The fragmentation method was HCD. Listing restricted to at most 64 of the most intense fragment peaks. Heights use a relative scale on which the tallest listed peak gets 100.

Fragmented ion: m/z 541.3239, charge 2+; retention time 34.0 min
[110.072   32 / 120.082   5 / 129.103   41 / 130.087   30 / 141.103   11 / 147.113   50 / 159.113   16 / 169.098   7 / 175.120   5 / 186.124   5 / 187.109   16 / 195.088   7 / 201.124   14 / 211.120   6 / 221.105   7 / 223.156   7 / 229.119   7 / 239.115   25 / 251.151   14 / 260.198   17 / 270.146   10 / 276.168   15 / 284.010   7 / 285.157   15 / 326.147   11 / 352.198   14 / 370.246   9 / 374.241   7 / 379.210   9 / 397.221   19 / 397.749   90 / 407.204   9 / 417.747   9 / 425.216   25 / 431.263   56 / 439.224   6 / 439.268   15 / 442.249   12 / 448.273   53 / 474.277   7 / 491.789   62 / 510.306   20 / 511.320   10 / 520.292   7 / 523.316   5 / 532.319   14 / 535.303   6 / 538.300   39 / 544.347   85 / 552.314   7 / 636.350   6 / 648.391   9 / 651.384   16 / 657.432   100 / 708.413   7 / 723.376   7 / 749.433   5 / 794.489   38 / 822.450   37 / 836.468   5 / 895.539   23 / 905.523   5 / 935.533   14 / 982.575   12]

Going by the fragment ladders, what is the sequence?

Neutral mass 1080.633 Da (precursor m/z 541.3239, 2+).

y fragments, read from the C-terminus, starting with one water and one proton (19.018):
y1 147.113: +128.095 = K
y2 260.198: +113.085 = L/I
y3 374.241: +114.043 = N
y4 431.263: +57.022 = G
y5 544.347: +113.084 = L/I
y6 657.432: +113.085 = L/I
y7 794.489: +137.057 = H
y8 895.539: +101.050 = T
y9 982.575: +87.036 = S
Delta mass, final y ion to intact peptide (MH+): 99.07 = V

b ladder (N-terminus first), start = proton (1.007):
b2 187.109: +186.102 = a gap that fits S + V (order open)
b4 425.216: +238.107 = a gap that fits H + T (order open)
b5 538.300: +113.084 = L/I
b6 651.384: +113.084 = L/I
b7 708.413: +57.029 = G
b8 822.450: +114.037 = N
b9 935.533: +113.083 = L/I
Gap between the last b ion and the whole peptide (MH+, less water): 128.10 = K

Matched peptide: VSTHLIGNIK. Calculated mass: 1080.629 Da. The ladders do not distinguish L from I.

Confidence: 99%
Identified fragments:
y1: 147.11
y2: 260.20
y3: 374.24
y4: 431.26
y5: 544.35
y6: 657.43
y7: 794.49
y7^2: 397.75
y8: 895.54
y8^2: 448.27
y9: 982.58
y9^2: 491.79
b2: 187.11
b4: 425.22
b5: 538.30
b6: 651.38
b7: 708.41
b8: 822.45
b9: 935.53
y1-H2O: 129.10
y1-NH3: 130.09
y8-H2O^2: 439.27
b2-H2O: 169.10
b3-H2O: 270.15
b4-H2O: 407.20
b5-H2O: 520.29
a2: 159.11
a4: 397.22
a5: 510.31
prec-H2O^2: 532.32
int. TH-CO: 211.12
int. TH-H2O: 221.11
int. HL-CO: 223.16
int. TH: 239.12
int. HL: 251.15
int. IGN: 285.16
int. STH: 326.15
int. THL: 352.20
Imm-H: 110.07